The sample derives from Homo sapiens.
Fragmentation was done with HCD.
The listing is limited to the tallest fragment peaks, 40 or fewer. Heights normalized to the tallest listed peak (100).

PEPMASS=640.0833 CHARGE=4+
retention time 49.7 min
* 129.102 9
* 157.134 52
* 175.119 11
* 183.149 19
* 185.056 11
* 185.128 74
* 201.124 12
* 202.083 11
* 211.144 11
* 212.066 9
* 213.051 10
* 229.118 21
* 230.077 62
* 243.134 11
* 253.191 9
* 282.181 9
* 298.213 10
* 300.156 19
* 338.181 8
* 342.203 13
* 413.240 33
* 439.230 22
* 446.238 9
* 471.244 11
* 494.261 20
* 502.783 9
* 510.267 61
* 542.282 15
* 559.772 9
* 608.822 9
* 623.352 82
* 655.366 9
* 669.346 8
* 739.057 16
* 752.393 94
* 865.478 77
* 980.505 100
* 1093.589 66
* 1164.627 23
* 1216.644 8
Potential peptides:
1. REYQELM[+15.9949]SVKLALDIEIATYR: 90%
Calculated mass: 2556.3258 Da
Matched intensity: 75%
Bonds covered: 10 of 20
Measured neutral mass: 2556.304 Da
Residues the ladder does not order: R1-L11
Explained peaks:
  175.119 y1
  338.181 y2
  439.230 y3
  510.267 y4
  623.352 y5
  752.393 y6
  865.478 y7
  980.505 y8
  1093.589 y9
  1164.627 y10
  157.134 int. LA-CO
  185.128 int. LA
  201.124 int. LD-CO
  229.118 int. LD
  243.134 int. EL
  298.213 int. LAL
  300.156 int. ALD
  342.203 int. LDI
  413.240 int. LALD
  471.244 int. LDIE